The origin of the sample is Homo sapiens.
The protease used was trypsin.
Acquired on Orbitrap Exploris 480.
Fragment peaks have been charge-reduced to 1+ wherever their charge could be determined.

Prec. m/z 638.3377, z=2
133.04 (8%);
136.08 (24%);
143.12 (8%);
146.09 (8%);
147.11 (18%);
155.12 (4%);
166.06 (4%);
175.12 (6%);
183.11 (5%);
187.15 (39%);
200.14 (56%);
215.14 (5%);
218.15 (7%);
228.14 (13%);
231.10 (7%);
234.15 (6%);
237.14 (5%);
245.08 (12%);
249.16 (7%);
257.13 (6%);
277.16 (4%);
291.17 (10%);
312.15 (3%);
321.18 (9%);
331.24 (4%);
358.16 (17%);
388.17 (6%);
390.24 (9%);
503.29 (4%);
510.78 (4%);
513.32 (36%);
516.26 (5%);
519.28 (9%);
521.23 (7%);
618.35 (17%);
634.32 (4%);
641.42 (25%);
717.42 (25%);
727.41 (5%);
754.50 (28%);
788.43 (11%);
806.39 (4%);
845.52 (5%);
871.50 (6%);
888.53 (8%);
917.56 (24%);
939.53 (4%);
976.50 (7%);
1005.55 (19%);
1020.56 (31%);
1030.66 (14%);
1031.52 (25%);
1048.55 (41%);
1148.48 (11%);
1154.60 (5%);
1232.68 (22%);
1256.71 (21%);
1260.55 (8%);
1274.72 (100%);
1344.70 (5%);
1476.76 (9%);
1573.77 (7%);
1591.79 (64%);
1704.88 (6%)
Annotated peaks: 147.11: y1 | 234.15: y2 | 291.17: y3 | 390.24: y4 | 519.28: y5 | 618.35: y6 | 717.42: y7 | 888.53: y8 | 1048.55: y9 | 228.14: b2 | 388.17: b3 | 871.50: y8-NH3 | 1031.52: y9-NH3 | 516.26: y9-NH3(2+) | 200.14: a2 | 133.04: imm(C(cam))
Peptide matches:
* NIC[Carbamidomethyl]K[Carbamyl]VVEVGSK | strong
PTMs: carbamidomethylation on C3 and carbamylation on K4; Formula: C53H94N16O18S; Precursor error: -3.5 ppm; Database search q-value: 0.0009; Species: Homo sapiens; Order taken from the database: N1-I2